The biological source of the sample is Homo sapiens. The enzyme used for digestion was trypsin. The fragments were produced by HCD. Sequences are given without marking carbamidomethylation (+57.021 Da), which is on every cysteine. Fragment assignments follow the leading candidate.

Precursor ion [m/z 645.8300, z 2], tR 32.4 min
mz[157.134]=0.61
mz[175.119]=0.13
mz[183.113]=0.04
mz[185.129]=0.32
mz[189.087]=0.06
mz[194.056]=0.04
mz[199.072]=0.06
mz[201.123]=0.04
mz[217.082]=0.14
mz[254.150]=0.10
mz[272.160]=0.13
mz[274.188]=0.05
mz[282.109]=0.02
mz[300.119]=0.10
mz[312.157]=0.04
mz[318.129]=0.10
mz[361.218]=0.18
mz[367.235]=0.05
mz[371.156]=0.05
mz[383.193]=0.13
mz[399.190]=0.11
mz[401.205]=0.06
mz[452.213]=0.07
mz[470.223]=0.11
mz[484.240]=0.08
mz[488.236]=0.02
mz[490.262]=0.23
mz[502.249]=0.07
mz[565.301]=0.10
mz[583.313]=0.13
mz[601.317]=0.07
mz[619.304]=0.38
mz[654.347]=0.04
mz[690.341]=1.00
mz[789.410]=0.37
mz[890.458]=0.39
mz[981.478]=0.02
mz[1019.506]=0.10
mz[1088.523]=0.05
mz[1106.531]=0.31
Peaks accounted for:
ion	m/z
y1	175.119
y2	274.188
y3	361.218
y4	490.262
y5	619.304
y6	690.341
y7	789.410
y8	890.458
y9	1019.506
y10	1106.531
b2	185.129
b3	272.160
b4	401.205
b5	502.249
b6	601.317
y10-H2O	1088.523
b3-H2O	254.150
b4-H2O	383.193
b5-H2O	484.240
b6-H2O	583.313
b7-H2O	654.347
a2	157.134
LS-H2O internal	183.113
SE-CO internal	189.087
SE-H2O internal	199.072
LS internal	201.123
SE internal	217.082
SET-H2O internal	300.119
SET internal	318.129
Plausible peptides:
1. ALSETVAEQ[+0.9840]SVR, confident
Mods: deamidation on Q9
Elemental formula: C53H91N15O22
Theoretical neutral mass: 1289.6463 Da
Error: -0.7 ppm
Cleavages seen: 10 of 11
Source protein: Volume-regulated anion channel subunit LRRC8B (LRRC8B, Q6P9F7)
Position in protein: 168-179
Precursor neutral mass: 1289.645 Da